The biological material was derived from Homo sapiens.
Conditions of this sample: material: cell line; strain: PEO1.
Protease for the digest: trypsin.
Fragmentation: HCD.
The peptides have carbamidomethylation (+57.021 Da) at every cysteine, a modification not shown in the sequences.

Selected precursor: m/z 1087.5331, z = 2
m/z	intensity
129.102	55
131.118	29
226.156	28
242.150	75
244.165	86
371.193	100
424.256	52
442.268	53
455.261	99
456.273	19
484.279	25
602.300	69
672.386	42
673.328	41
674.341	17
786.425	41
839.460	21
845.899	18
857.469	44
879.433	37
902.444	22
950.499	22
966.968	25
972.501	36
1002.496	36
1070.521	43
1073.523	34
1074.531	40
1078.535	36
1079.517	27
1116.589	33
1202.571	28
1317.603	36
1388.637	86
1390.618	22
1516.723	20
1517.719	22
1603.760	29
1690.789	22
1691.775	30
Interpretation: LQELSSKADEASELACPTPK
Conf.: 99%
Cleavages seen: 15 of 19 | Source protein: Fatty acid synthase (FASN, P49327) | Protein's organism: Homo sapiens
Assignments: y1-18 129.102, y2-18 226.156, b2 242.150, y2 244.165, b3 371.193, y4-18 424.256, y4 442.268, b4 484.279, y5 602.300, y6 673.328, b7 786.425, b8-18 839.460, y16(2+) 845.899, b8 857.469, y17(2+) 902.444, y18(2+) 966.968, b9 972.501, y9 1002.496, y10 1073.523, y10 iso1 1074.531, p-18(2+) 1078.535, y11 1202.571, y12 1317.603, b13 1388.637, y14 1516.723, y14 iso1 1517.719, y15 1603.760, y16 1690.789